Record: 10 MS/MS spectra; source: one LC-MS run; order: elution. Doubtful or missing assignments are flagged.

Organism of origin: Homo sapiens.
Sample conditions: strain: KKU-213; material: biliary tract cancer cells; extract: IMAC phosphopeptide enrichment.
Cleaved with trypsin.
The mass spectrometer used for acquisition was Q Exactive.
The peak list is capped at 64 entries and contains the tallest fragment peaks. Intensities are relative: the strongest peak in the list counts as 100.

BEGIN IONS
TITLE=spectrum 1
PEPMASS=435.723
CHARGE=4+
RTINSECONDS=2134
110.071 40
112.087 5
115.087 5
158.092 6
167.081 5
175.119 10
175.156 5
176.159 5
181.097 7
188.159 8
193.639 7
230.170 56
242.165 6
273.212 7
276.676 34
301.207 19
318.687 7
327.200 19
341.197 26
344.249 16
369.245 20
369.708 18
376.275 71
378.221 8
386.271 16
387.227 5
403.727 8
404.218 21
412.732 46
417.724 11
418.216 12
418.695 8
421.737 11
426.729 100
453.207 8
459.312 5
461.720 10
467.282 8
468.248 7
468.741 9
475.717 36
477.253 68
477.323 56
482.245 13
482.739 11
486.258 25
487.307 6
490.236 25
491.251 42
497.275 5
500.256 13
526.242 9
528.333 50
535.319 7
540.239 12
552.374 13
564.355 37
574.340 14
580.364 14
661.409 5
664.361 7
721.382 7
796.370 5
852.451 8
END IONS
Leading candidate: (+229.16)-RPS(+79.97)EGNEPSTK(+229.16)
P(correct): 99%
Fragment ions:
426.729,b(6)-98^2
376.275,y(1)
230.170,whole tag
477.323,y(2)
491.251,b(7)-98^2
564.355,y(3)
475.717,b(6)^2
276.676,b(3)-98^2
341.197,b(4)-98^2
369.708,b(5)-98^2
386.271,b(1)
540.239,b(7)^2
852.451,b(6)-98
418.695,b(5)^2
193.639,b(1)^2
242.165,b(2)^2
459.312,y(2)-18
661.409,y(4)
112.087,immonium R-17

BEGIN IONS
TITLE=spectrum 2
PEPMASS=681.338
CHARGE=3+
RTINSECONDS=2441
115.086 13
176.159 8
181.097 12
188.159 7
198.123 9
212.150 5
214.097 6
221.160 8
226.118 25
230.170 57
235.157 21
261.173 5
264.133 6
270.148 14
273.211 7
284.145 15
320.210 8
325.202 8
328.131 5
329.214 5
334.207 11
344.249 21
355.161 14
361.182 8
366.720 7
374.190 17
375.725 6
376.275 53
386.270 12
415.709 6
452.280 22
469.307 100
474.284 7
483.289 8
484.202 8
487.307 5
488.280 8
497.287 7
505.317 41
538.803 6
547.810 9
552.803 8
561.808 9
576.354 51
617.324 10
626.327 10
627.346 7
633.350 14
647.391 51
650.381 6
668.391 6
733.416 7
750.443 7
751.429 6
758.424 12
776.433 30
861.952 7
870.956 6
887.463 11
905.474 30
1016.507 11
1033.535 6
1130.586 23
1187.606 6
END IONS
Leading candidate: (+229.16)-RT(+79.97)PTM(+15.99)PQEEAAEK(+229.16)
P(correct): 99%
Fragment ions:
469.307,b(2)-98
230.170,whole tag
376.275,y(1)
576.354,y(3)
647.391,y(4)
505.317,y(2)
776.433,y(5)
905.474,y(6)
226.118,internal PQ
1130.586,y(8)
235.157,b(2)-98^2
374.190,b(4)-18^2
284.145,b(2)^2
355.161,internal PQE
386.270,b(1)
758.424,y(5)-18
887.463,y(6)-18
334.207,b(4)-98^2
1016.507,y(7)-17
198.123,internal PQ-28
484.202,internal PQEE
1033.535,y(7)
487.307,y(2)-18

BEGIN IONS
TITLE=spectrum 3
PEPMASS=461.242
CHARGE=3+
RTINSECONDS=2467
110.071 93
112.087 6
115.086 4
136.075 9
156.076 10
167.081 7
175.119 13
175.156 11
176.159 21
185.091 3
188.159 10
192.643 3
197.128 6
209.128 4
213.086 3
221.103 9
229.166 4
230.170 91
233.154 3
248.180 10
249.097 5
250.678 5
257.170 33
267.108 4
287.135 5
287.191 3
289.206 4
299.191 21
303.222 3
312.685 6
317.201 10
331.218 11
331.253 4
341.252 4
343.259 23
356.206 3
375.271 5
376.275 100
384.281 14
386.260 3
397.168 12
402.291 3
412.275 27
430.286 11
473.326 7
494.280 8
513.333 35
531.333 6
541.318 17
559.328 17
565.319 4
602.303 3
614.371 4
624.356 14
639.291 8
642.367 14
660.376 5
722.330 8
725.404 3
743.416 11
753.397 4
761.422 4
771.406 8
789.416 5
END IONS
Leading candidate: (+229.16)-S(+79.97)LETEHK(+229.16)
P(correct): 98%
Fragment ions:
376.275,y(1)
110.071,immonium H
230.170,whole tag
513.333,y(2)
257.170,y(2)^2
412.275,b(2)-98
541.318,b(3)-98
397.168,b(1)
743.416,y(4)
771.406,b(5)-98
639.291,b(3)
722.330,b(4)-18
312.685,y(3)-18^2
249.097,internal EH-18
267.108,internal EH

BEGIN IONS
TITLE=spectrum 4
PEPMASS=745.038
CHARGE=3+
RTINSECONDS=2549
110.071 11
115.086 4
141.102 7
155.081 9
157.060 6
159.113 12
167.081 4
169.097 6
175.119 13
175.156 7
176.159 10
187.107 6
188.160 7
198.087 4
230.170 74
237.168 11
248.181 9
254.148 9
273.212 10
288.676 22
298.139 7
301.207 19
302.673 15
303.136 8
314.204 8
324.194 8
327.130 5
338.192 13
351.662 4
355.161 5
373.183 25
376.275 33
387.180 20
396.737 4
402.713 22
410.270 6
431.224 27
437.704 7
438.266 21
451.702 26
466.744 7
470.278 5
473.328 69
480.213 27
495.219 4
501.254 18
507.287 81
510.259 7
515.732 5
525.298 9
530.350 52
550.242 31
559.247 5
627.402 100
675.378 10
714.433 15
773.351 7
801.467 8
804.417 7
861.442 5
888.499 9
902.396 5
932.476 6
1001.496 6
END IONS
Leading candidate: (+229.16)-AHS(+79.97)PAEGASVESSSPGPK(+229.16)
P(correct): 99%
Fragment ions:
627.402,y(4)
507.287,b(3)-98
230.170,whole tag
473.328,y(2)
530.350,y(3)
376.275,y(1)
550.242,b(9)-18^2
431.224,b(7)-98^2
480.213,b(7)^2
451.702,b(6)^2
402.713,b(6)-98^2
438.266,b(2)
387.180,b(5)^2
301.207,b(1)
302.673,b(4)-98^2
714.433,y(5)
338.192,b(5)-98^2
159.113,internal SV-28
110.071,immonium H
237.168,y(2)^2
675.378,b(5)-98
273.212,a(1)
155.081,internal PG
888.499,y(7)
254.148,b(3)-98^2
801.467,y(6)
303.136,b(3)^2
314.204,y(4)^2
804.417,b(6)-98
773.351,b(5)
466.744,b(8)-98^2
510.259,b(9)-98^2
298.139,internal PAE
141.102,internal PA-28
932.476,b(8)-98
410.270,a(2)
169.097,internal PA
187.107,internal SV
515.732,b(8)^2
559.247,b(9)^2
861.442,b(7)-98
355.161,internal PAEG
902.396,b(6)
351.662,b(4)^2

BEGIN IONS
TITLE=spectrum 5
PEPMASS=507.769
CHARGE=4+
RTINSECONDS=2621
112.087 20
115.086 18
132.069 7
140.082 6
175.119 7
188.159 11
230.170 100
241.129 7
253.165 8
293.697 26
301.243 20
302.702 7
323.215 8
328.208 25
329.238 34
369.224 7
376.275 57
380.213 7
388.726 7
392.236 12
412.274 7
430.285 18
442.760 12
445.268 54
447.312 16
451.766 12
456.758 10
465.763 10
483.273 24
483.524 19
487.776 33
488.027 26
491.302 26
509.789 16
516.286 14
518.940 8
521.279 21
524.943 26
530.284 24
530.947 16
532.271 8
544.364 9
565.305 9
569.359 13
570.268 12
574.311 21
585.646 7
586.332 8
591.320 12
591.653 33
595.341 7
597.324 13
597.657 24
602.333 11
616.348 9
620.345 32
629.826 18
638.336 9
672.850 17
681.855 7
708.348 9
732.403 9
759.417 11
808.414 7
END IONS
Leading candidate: (+229.16)-VTRS(+79.97)QEELREDK(+229.16)
P(correct): 98%
Fragment ions:
230.170,whole tag
376.275,y(1)
445.268,y(5)^2
329.238,b(1)
620.345,y(3)
491.302,y(2)
293.697,b(3)^2
328.208,b(4)-98^2
483.273,precursor-98^4
521.279,b(7)-98^2
574.311,y(7)^2
112.087,immonium R-17
301.243,a(1)
483.524,precursor-98^4 M+1
430.285,b(2)
629.826,y(8)-17^2
672.850,y(9)-98^2
509.789,y(6)^2
569.359,b(3)-17
570.268,b(7)^2
392.236,b(5)-98^2
602.333,y(3)-18
759.417,y(4)-17
456.758,b(6)-98^2
638.336,y(8)^2
565.305,y(7)-18^2
412.274,b(2)-18
380.213,y(4)-17^2
388.726,y(4)^2

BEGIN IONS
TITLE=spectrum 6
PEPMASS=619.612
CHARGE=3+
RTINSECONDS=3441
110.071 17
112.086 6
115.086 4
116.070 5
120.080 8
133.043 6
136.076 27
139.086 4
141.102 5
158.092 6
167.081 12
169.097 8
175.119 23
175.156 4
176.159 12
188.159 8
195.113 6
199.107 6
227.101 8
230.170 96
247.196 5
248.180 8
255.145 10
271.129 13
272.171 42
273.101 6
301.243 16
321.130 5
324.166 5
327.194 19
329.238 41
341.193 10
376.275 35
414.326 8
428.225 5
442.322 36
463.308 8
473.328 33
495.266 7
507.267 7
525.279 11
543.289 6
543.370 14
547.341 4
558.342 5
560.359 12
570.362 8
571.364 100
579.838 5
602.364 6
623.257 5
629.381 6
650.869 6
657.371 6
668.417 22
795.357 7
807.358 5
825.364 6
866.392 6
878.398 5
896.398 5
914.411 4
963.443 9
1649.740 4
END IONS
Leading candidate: (+229.16)-VIEPPAAS(+79.97)C(+57.02)PSS(+79.97)PR
P(correct): 95%
Fragment ions:
571.364,b(3)
230.170,whole tag
272.171,y(2)
329.238,b(1)
442.322,b(2)
175.119,y(1)
668.417,b(4)
301.243,a(1)
543.370,a(3)
525.279,y(5)-98
341.193,y(3)-98
255.145,y(2)-17
169.097,internal PA
414.326,a(2)
227.101,internal EP
199.107,internal EP-28
158.092,y(1)-17
133.043,immonium C(cam)
195.113,internal PP
112.086,immonium R-17
428.225,y(4)-98
623.257,y(5)
141.102,internal PA-28

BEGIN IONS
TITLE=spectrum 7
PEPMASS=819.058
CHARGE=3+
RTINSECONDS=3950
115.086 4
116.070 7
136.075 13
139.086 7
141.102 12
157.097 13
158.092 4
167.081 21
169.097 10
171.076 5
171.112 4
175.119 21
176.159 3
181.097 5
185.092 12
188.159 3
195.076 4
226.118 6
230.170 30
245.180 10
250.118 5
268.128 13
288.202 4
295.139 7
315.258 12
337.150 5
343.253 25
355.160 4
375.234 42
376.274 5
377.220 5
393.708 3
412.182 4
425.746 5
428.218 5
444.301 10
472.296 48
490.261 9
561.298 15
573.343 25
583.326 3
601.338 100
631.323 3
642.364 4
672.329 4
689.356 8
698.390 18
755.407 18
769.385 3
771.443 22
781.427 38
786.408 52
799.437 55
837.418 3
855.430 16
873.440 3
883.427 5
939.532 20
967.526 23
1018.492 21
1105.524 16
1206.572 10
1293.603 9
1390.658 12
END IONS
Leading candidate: (+229.16)-LEEPTPAPSTSYS(+79.97)PQADSLR
P(correct): 98%
Fragment ions:
601.338,b(3)
799.437,b(5)
786.408,y(7)
472.296,b(2)
375.234,y(3)
781.427,b(5)-18
230.170,whole tag
343.253,b(1)
573.343,a(3)
967.526,b(7)
771.443,a(5)
175.119,y(1)
1018.492,y(9)-98
167.081,internal PS-18
939.532,a(7)
698.390,b(4)
1105.524,y(10)-98
855.430,y(8)-98
561.298,y(5)
136.075,immonium Y
157.097,internal PS-28
185.092,internal PS
141.102,internal PA-28
315.258,a(1)
1390.658,y(13)-98
169.097,internal PA
1206.572,y(11)-98
444.301,a(2)
490.261,y(4)
1293.603,y(12)-98
689.356,y(6)
226.118,internal PQ
428.218,y(8)-98^2
158.092,y(1)-17
672.329,y(6)-17
412.182,internal PQAD
288.202,y(2)
583.326,b(3)-18
393.708,y(7)^2
769.385,y(7)-17

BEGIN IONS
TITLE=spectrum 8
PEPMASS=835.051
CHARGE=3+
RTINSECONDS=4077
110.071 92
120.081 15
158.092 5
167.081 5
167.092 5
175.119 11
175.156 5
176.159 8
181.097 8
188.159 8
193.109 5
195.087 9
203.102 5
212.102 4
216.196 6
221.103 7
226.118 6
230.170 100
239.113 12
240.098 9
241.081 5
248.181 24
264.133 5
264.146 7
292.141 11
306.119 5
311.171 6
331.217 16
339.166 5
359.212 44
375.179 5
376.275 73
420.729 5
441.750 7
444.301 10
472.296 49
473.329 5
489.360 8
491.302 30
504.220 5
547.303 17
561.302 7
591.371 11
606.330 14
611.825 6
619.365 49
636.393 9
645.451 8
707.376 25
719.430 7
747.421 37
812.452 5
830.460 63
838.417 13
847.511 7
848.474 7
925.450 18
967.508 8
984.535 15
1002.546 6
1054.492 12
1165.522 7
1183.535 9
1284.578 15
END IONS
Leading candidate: (+229.16)-ELFQT(+79.97)PGHTEESMTDDK(+229.16)
P(correct): 85%
Close rivals: (+229.16)-ELFQTPGHT(+79.97)EESMTDDK(+229.16) (10%)
Too few site-determining ions to place the modification firmly.
Fragment ions for the first candidate:
230.170,whole tag
110.071,immonium H
376.275,y(1)
830.460,b(5)-98
619.365,b(3)
472.296,b(2)
359.212,b(1)
747.421,b(4)
491.302,y(2)
707.376,y(4)
925.450,y(6)
331.217,a(1)
120.081,immonium F
1284.578,y(9)
984.535,b(7)-98
606.330,y(3)
838.417,y(5)
1054.492,y(7)
239.113,internal HT
591.371,a(3)
292.141,internal PGH
444.301,a(2)
195.087,internal GH
1183.535,y(8)
719.430,a(4)
561.302,b(8)-98^2
221.103,internal HT-18
1165.522,y(8)-18
611.825,b(9)-98^2
167.092,internal GH-28

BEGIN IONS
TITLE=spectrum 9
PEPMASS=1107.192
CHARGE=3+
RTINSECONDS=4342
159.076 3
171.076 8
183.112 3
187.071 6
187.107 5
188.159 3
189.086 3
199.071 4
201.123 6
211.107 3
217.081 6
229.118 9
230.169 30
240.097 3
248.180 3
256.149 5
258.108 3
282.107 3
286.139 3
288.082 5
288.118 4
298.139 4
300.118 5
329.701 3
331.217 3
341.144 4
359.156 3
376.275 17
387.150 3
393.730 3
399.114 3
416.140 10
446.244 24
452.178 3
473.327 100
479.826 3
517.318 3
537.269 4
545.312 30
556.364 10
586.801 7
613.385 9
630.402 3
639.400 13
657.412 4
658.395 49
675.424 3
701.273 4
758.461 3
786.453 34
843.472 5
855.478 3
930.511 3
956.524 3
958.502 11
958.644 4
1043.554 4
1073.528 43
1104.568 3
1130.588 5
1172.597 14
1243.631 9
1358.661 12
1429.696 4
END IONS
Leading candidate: (+229.16)-TDVIQGDDVADATSEVEVSSTSETT(+79.97)PK(+229.16)
P(correct): 50%
Close rivals: (+229.16)-TDVIQGDDVADATSEVEVSS(+79.97)TSETTPK(+229.16) (10%); (+229.16)-TDVIQGDDVADATSEVEVS(+79.97)STSETTPK(+229.16) (10%); (+229.16)-TDVIQGDDVADATSEVEVSSTS(+79.97)ETTPK(+229.16) (10%)
Too few site-determining ions to place the modification firmly.
Fragment ions for the first candidate:
473.327,y(2)
658.395,b(4)
1073.528,b(8)
786.453,b(5)
545.312,b(3)
230.169,whole tag
446.244,b(2)
376.275,y(1)
1172.597,b(9)
1358.661,b(11)
958.502,b(7)
416.140,internal QGDD
556.364,y(3)-98
1243.631,b(10)
229.118,internal EV
171.076,internal TS-18
217.081,internal SE
187.071,internal AD
201.123,internal EV-28
288.082,internal GDD
187.107,internal VS
843.472,b(6)
1429.696,b(12)
657.412,y(4)-98
199.071,internal SE-18
288.118,internal DAT
387.150,internal GDDV
331.217,b(1)
211.107,internal EV-18
517.318,a(3)
393.730,y(5)-98^2
159.076,internal AD-28
630.402,a(4)
758.461,a(5)
286.139,internal DVA
189.086,internal TS
930.511,a(7)
359.156,internal ADAT
258.108,internal ADA

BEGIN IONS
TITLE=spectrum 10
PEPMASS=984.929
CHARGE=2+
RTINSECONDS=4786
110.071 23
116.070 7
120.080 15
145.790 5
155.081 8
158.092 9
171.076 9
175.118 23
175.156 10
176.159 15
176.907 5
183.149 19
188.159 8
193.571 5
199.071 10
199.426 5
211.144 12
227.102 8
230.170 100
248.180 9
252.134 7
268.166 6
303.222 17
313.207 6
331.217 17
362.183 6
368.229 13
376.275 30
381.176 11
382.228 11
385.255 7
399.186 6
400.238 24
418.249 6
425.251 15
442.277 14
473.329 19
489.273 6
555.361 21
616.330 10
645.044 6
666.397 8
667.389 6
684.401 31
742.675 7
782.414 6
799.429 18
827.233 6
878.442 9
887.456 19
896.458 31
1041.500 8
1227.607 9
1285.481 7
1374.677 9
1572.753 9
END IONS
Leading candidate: (+229.16)-TSFS(+79.97)VGS(+79.97)DDELGPIR
P(correct): 75%
Close rivals: (+229.16)-TS(+79.97)FS(+79.97)VGSDDELGPIR (15%); (+229.16)-TS(+79.97)FSVGS(+79.97)DDELGPIR (10%)
Too few site-determining ions to place the modification firmly.
Fragment ions for the first candidate:
230.170,whole tag
684.401,y(6)
400.238,b(2)-18
175.118,y(1)
555.361,y(5)
799.429,y(7)
303.222,a(1)
331.217,b(1)
425.251,y(4)-17
120.080,immonium F
442.277,y(4)
368.229,y(3)-17
158.092,y(1)-17
666.397,y(6)-18
385.255,y(3)
268.166,internal LGP
418.249,b(2)